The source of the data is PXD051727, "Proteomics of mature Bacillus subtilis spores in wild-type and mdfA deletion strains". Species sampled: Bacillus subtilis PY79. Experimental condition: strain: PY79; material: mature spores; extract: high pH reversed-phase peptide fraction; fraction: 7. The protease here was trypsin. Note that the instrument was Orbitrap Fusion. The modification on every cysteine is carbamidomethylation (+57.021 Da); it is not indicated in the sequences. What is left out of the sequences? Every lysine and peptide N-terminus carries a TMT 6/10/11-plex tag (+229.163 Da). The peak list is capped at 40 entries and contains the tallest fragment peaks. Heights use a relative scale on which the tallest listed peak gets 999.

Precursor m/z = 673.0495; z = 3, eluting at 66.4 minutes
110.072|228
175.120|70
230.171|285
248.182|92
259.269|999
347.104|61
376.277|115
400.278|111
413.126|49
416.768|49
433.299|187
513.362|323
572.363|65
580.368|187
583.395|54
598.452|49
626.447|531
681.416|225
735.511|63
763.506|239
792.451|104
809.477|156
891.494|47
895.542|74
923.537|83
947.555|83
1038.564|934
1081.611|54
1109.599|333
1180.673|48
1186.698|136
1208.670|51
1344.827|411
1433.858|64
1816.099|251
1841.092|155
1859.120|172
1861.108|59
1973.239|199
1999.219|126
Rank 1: GILLHCDAVQTFGK
Estimated probability: 0.99
Modified residues: only the fixed ones
Elemental formula: C85[13C]8H151N21[15N]2O24S
Calculated mass: 2016.1232 Da
Precursor mass error: +1.7 ppm
Intensity explained: 60%
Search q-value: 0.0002
Fragment matches:
Imm-H 110.072
intact tag 230.171
internal CDA 347.104
y1+ 376.277
b2+ 400.278
internal HCD 413.126
y2+ 433.299
b3+ 513.362
y3+ 580.368
a4+ 598.452
b4+ 626.447
y4+ 681.416
a5+ 735.511
b5+ 763.506
y5-NH3+ 792.451
y5+ 809.477
a6+ 895.542
b6+ 923.537
b7+ 1038.564
a8+ 1081.611
b8+ 1109.599
a9+ 1180.673
b9+ 1208.670